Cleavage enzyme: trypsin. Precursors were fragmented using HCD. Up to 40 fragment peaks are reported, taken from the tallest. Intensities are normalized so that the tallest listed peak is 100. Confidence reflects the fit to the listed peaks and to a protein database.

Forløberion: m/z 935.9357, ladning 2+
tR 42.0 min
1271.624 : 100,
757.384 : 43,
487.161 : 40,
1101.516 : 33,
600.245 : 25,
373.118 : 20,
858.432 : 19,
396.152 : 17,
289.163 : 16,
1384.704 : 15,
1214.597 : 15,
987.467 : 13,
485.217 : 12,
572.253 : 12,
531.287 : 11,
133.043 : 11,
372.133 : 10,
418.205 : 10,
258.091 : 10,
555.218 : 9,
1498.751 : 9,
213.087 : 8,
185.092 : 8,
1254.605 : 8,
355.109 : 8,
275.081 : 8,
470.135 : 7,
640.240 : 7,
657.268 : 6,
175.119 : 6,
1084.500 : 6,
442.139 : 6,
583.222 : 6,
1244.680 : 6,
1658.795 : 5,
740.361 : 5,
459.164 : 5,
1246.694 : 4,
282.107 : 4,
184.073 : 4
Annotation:
y1: 175.119
y2: 289.163
y3: 418.205
y4: 531.287
y6: 757.384
y7: 858.432
y8: 987.467
y9: 1101.516
y10: 1214.597
y11: 1271.624
y12: 1384.704
y13: 1498.751
y14: 1658.795
b2: 213.087
b3: 373.118
b4: 487.161
b5: 600.245
b6: 657.268
y6-NH3: 740.361
y9-NH3: 1084.500
y11-NH3: 1254.605
b3-H2O: 355.109
b4-NH3: 470.135
b5-NH3: 583.222
b6-NH3: 640.240
a2: 185.092
a4: 459.164
a5: 572.253
internal PC[Carbamidomethyl]: 258.091
internal C[Carbamidomethyl]N: 275.081
internal PC[Carbamidomethyl]N: 372.133
internal PC[Carbamidomethyl]NI: 485.217
imm. C(cam): 133.043
Interpretation: DPC[Carbamidomethyl]NIGLNETPEIENR, probability 99%
Modifications: carbamidomethylation on C3 | Error: +2.2 ppm | Intensity explained: 91% | Residues the ladder does not order: D1-P2, P11-E12